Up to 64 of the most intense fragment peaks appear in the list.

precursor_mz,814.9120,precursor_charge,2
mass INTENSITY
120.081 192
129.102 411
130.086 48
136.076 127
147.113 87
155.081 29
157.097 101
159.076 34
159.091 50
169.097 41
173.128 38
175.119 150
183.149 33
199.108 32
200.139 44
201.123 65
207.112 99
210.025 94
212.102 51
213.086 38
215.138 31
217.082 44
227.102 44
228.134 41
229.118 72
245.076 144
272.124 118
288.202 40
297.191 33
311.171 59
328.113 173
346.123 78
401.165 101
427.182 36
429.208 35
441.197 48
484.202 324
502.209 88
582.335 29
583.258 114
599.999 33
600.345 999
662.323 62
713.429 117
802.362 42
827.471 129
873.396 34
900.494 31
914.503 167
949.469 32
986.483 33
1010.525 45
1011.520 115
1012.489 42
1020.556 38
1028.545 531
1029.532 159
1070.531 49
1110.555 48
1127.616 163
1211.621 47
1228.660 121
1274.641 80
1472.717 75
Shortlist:
1) [Carbamyl]-IDETVNSNIPTNLR [very strong, 99%]
Elemental formula: C67H113N21O26
Calculated mass: 1627.8166 Da
Matched intensity: 69%
Source protein: Fibrinogen beta chain (FGB, P02675)
Residues: 183-196
Precursor neutral mass: 1627.809 Da
Fragment matches:
y1	175.119
y2	288.202
y5	600.345
y6	713.429
y7	827.471
y8	914.503
y9	1028.545
y10	1127.616
y11	1228.660
y13	1472.717
b1	157.097
b2	272.124
b3	401.165
b4	502.209
b7	802.362
y5-H2O	582.335
y9-H2O	1010.525
y9-NH3	1011.520
b4-H2O	484.202
a1	129.102
TV-CO internal	173.128
PT internal	199.108
NI-CO internal	200.139
TV internal	201.123
DE-CO internal	217.082
NI internal	228.134
DE internal	245.076
DET-H2O internal	328.113
DET internal	346.123
NSNI internal	429.208

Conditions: Organism of origin: Homo sapiens. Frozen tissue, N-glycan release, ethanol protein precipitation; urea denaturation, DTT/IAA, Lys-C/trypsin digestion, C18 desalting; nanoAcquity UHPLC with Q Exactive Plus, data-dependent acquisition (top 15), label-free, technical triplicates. Conditions of this sample: material: lung tissue; clinical group: lung adenocarcinoma tumor; method: nanoLC-MS/MS, Q Exactive Plus, data-dependent, label-free. Acquired with HCD fragmentation.